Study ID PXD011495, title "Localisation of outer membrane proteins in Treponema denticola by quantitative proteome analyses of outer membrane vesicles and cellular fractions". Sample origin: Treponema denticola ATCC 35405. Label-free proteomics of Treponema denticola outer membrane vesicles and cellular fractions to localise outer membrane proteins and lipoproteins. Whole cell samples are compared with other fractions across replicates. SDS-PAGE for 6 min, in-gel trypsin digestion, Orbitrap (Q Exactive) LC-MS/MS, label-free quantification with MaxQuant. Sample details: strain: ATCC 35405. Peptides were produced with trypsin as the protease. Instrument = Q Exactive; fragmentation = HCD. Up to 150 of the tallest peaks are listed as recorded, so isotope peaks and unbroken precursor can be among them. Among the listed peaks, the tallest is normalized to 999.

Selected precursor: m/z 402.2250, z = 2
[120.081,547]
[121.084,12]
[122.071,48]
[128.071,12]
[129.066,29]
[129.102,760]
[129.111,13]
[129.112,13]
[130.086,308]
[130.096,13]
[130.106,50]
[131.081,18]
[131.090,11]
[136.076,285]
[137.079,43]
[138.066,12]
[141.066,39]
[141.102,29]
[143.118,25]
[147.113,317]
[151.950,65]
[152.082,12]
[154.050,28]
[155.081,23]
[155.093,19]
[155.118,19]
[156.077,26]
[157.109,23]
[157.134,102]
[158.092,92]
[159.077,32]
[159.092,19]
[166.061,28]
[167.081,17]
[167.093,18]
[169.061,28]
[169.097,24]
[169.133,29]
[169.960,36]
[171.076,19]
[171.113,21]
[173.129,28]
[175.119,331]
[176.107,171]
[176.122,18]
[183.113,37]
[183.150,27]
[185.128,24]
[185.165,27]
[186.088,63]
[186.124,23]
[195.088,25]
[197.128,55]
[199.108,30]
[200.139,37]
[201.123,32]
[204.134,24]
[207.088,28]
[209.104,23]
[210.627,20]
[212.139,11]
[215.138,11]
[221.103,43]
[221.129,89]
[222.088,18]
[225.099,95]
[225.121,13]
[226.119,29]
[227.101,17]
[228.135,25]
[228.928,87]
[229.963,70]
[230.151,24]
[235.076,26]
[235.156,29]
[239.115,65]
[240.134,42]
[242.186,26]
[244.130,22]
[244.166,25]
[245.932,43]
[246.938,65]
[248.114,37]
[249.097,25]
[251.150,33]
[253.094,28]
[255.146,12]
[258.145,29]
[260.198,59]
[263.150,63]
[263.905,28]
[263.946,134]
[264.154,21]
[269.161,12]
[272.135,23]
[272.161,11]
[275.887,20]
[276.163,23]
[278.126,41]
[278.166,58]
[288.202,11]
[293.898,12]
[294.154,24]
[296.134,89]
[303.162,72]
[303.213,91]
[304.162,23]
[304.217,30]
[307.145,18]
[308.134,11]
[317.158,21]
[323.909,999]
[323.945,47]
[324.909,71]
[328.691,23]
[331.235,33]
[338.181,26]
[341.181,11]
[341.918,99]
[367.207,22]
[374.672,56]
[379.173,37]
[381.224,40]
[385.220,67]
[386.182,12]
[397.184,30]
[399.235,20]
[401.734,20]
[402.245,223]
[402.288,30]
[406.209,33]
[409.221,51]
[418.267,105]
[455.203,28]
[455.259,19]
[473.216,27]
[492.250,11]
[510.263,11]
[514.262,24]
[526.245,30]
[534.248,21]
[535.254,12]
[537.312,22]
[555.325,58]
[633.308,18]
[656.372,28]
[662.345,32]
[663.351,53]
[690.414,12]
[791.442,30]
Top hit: FTHSALK
How sure: firm
PTMs: none
Molecular formula: C37H58N10O10
Mass error: +2.1 ppm
Share of listed intensity explained: 32%
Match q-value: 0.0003
Protein match: Uncharacterized protein TP-0789 domain-containing protein (TDE_2703, Q73J73)
Location: 43-49
Organism: Treponema denticola
Residues whose order the peaks leave open: none
Assigned peaks: 147.113 [y1], 260.198 [y2], 331.235 [y3], 418.267 [y4], 555.325 [y5], 278.166 [y5^2], 656.372 [y6], 328.691 [y6^2], 386.182 [b3], 473.216 [b4], 129.102 [y1-18], 130.086 [y1-17], 242.186 [y2-18], 201.123 [y4-17^2], 537.312 [y5-18], 269.161 [y5-18^2], 455.203 [b4-18], 526.245 [b5-18], 221.129 [a2], 272.161 [int(SAL)], 278.126 [int(HSA-18)], 296.134 [int(HSA)], 397.184 [int(THSA)], 409.221 [int(HSAL)], 120.081 [imm. F], 121.084 [imm. F 13C]